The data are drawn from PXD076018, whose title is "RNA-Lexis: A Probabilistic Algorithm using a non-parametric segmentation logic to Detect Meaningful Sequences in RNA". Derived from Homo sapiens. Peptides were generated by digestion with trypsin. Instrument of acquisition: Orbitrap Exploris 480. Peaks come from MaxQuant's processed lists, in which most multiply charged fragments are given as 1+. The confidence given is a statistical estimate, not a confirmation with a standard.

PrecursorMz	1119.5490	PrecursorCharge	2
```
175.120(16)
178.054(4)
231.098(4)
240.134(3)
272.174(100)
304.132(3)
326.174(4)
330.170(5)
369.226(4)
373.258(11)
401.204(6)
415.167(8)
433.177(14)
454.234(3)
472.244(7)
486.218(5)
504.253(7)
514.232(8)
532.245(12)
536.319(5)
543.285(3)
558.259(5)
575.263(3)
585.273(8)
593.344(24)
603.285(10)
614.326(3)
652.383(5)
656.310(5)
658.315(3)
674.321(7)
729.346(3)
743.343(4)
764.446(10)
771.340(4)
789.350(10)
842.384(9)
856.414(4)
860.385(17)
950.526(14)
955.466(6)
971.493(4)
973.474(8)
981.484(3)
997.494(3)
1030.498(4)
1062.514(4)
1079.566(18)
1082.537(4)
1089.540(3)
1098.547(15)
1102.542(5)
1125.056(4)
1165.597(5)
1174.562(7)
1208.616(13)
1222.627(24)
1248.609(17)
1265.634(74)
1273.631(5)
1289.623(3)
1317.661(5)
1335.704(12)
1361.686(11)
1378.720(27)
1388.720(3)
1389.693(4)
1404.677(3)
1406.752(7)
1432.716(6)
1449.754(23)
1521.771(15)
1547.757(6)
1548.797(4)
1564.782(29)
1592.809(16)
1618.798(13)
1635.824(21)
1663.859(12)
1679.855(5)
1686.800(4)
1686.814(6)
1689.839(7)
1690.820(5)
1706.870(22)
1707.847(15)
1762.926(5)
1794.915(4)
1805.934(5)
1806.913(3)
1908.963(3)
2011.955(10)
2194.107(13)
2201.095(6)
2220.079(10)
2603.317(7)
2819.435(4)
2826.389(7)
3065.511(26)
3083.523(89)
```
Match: MATEVAADALGEEWK[+43.0058]GYVVR (90%)
Modified residues: carbamylation on K15; Chemical formula: C98H152N26O32S; Calculated mass: 2237.0787 Da; Mass error: +2.1 ppm; Bonds covered: 16 of 19; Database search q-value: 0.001; Source protein: Small ribosomal subunit protein eS6 (RPS6, P62753)
Fragment annotation: 175.120 y1; 231.098 internal TE; 304.132 b3; 330.170 internal TEV; 373.258 y3; 401.204 internal ATEV; 415.167 b4-H2O; 433.177 b4; 504.253 a5; 514.232 b5-H2O; 532.245 b5; 536.319 y4; 585.273 b6-H2O; 593.344 y5; 603.285 b6; 656.310 b7-H2O; 674.321 b7; 764.446 y6; 771.340 b8-H2O; 789.350 b8; 842.384 b9-H2O; 860.385 b9; 950.526 y7; 955.466 b10-H2O; 973.474 b10; 1030.498 b11; 1079.566 y8; 1208.616 y9; 1248.609 y10-NH3; 1265.634 y10; 1361.686 y11-NH3; 1378.720 y11; 1432.716 y12-NH3; 1449.754 y12; 1547.757 y13-NH3; 1564.782 y13; 1618.798 y14-NH3; 1635.824 y14; 1689.839 y15-NH3; 1706.870 y15; 1805.934 y16